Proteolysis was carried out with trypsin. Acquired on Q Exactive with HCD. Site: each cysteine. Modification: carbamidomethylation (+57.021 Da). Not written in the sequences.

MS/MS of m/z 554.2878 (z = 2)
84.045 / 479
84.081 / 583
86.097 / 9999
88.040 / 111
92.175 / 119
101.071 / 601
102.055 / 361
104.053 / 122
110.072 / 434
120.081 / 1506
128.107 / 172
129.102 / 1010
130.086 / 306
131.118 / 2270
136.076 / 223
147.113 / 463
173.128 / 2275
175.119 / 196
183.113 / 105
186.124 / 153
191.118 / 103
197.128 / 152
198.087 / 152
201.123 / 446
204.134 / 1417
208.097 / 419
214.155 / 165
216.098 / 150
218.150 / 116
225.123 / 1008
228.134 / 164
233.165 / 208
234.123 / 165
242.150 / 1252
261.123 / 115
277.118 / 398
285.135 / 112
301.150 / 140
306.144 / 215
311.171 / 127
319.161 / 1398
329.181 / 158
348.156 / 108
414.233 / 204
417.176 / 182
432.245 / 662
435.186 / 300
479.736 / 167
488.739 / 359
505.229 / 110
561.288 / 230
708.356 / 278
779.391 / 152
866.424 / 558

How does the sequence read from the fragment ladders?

The neutral mass is 1106.561 Da for the 2+ precursor at m/z 554.2878.

y series, C-terminal end first, starting from the mass of water plus a proton (19.018):
y1 147.113: +128.095 = K
y2 204.134: +57.021 = G
y3 319.161: +115.027 = possibly D
y4 432.245: +113.084 = L/I
y5 561.288: +129.043 = E
y6 708.356: +147.068 = F
y7 779.391: +71.035 = A
y8 866.424: +87.033 = S
Intact peptide (MH+) less the final y ion: 241.14 = possibly L/I + Q (order not shown)

Beginning at a proton (1.007), read the b ions from the N-terminus:
b2 242.150: +241.143 = possibly L/I + Q (order not shown)
b3 329.181: +87.031 = S

These singly charged ions give only part of the sequence: <gap 241.143>SAFEL<gap 115.027>GK. I and L are not distinguished.

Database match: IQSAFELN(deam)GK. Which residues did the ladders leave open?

- IQ: calculated 241.143, observed 241.143
- N(deam): calculated 115.027, observed 115.027
Total: 1106.561 Da calculated, 1106.561 Da from the precursor.

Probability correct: 0.99
Peak assignments:
147.11: y1
204.13: y2
319.16: y3
432.25: y4
561.29: y5
708.36: y6
779.39: y7
866.42: y8
242.15: b2
329.18: b3
129.10: y1-H2O
130.09: y1-NH3
186.12: y2-H2O
301.15: y3-H2O
414.23: y4-H2O
488.74: y9-H2O++
225.12: b2-NH3
311.17: b3-H2O
214.16: a2
198.09: QS-H2O internal
216.10: QS internal
277.12: FE internal
306.14: SAF internal
348.16: AFE internal
435.19: SAFE internal
505.23: FELN(deam) internal
84.05: imm. E-H2O
84.08: imm. K-NH3
86.10: imm. L/I
101.07: imm. Q
102.06: imm. E
120.08: imm. F